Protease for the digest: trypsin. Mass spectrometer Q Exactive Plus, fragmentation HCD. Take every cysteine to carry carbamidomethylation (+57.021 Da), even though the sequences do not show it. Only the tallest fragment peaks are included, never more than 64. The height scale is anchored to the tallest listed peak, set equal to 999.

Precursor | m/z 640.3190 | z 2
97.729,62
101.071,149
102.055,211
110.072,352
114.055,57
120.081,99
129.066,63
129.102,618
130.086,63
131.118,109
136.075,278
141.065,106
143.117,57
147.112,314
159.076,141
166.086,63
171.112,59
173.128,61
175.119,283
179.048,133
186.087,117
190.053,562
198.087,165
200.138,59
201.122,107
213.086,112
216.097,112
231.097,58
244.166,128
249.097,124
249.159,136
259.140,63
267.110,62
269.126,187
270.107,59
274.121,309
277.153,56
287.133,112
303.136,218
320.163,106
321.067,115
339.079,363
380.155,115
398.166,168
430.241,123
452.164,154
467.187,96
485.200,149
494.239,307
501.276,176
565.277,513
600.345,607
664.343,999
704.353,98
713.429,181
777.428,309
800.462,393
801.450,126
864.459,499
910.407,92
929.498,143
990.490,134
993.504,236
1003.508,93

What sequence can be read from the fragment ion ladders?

Converting the precursor at m/z 640.3190 (2+) to neutral mass gives 1278.623 Da.

The y series is read from the C-terminus and starts from water plus a proton (19.018):
y1 175.119: +156.101 = R
y? 494.239: +319.120 = residues left unassigned
y? 565.277: +71.038 = A
y? 664.343: +99.066 = V
y? 777.428: +113.085 = L/I
y? 864.459: +87.031 = S
y? 993.504: +129.045 = E
From the last y ion to the whole peptide (MH+): 286.13 = residues left unassigned

The b ladder begins at 1.007 (a proton) and is read from the N-terminus:
b? 129.066: +128.059 = a gap that may be Q, or A + G (this step gives no order)
b? 186.087: +57.021 = G
b? 287.133: +101.046 = T

These steps get as far as (128.059 Da)GTESLVA(319.120 Da)R, leaving the gaps open. Mass does not tell L from I, so L stands for either.

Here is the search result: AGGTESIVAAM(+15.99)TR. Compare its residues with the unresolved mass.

AG accounts for the 128.059 gap (calc. 128.059).
AM(+15.99)T accounts for the 319.120 gap (calc. 319.120).
The peptide's calculated mass is 1278.624 Da.

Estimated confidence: confident, 99%
Peak annotations:
175.119	y(1)
494.239	y(4)
565.277	y(5)
664.343	y(6)
777.428	y(7)
864.459	y(8)
993.504	y(9)
129.066	b(2)
186.087	b(3)
287.133	b(4)
259.140	y(2)-NH3
430.241	y(4)-CH4SO
501.276	y(5)-CH4SO
600.345	y(6)-CH4SO
713.429	y(7)-CH4SO
800.462	y(8)-CH4SO
929.498	y(9)-CH4SO
269.126	b(4)-H2O
398.166	b(5)-H2O
485.200	b(6)-H2O
101.071	a(2)
198.087	int GGT-H2O
216.097	int GGT
102.055	Imm-E